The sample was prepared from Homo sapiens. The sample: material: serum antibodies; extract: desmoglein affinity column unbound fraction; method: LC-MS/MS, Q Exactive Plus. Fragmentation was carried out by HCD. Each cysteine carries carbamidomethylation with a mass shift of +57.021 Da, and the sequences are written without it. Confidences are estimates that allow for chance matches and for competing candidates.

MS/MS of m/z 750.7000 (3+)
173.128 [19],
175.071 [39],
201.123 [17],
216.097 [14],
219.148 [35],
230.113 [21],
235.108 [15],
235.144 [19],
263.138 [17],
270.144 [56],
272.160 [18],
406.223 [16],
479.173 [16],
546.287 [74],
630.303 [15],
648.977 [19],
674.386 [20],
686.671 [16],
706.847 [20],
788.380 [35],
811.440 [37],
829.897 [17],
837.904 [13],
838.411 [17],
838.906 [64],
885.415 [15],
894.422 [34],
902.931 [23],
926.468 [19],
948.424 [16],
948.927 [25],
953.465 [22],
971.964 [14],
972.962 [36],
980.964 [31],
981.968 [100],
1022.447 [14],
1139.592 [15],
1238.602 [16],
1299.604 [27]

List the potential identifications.
SSLGTQTYICNVN[Deamidated]HKPSNTK - almost certain, 98%

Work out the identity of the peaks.
173.128 int. SL-CO
175.071 b2
201.123 int. SL
216.097 int. NT
230.113 int. TQ
270.144 b3-H2O
272.160 int. LGT
406.223 y7(2+)
546.287 y5
674.386 y6
706.847 y12(2+)
788.380 y13(2+)
811.440 y7
829.897 y14-H2O(2+)
838.906 y14(2+)
894.422 y15-NH3(2+)
902.931 y15(2+)
926.468 y8
953.465 y16(2+)
972.962 y17-H2O(2+)
981.968 y17(2+)
1139.592 y10
1299.604 y11